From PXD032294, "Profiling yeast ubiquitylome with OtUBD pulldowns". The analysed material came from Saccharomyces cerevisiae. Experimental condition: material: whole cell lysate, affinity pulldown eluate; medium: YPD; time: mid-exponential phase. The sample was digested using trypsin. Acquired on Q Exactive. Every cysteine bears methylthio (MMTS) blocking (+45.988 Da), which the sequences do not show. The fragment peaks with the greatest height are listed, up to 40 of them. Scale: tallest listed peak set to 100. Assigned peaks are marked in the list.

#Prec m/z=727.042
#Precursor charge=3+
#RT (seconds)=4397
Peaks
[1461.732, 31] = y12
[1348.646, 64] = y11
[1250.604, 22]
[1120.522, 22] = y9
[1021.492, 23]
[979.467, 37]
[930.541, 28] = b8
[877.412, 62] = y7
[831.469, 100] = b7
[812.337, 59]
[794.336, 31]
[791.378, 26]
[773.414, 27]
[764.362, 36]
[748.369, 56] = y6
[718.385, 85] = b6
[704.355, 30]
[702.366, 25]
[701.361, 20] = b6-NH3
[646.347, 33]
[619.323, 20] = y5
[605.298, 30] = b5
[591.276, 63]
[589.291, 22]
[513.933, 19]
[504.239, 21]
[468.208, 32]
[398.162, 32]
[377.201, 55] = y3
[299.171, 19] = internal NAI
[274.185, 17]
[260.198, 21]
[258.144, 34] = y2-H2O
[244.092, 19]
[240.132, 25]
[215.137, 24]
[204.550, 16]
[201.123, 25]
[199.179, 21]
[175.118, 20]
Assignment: KYQNAIIVEDKEELETEK (prob. 0.99)
Modified residues: none | Intensity explained: 46% | Cleavages seen: 9 of 17 | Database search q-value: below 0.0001 | Source protein: 5'-3' exoribonuclease 1 (XRN1, P22147) | Location: 484-501 | Precursor neutral mass: 2178.104 Da | Stretches of unproven order: K1-A5, D10-K11, L14-E15, T16-K18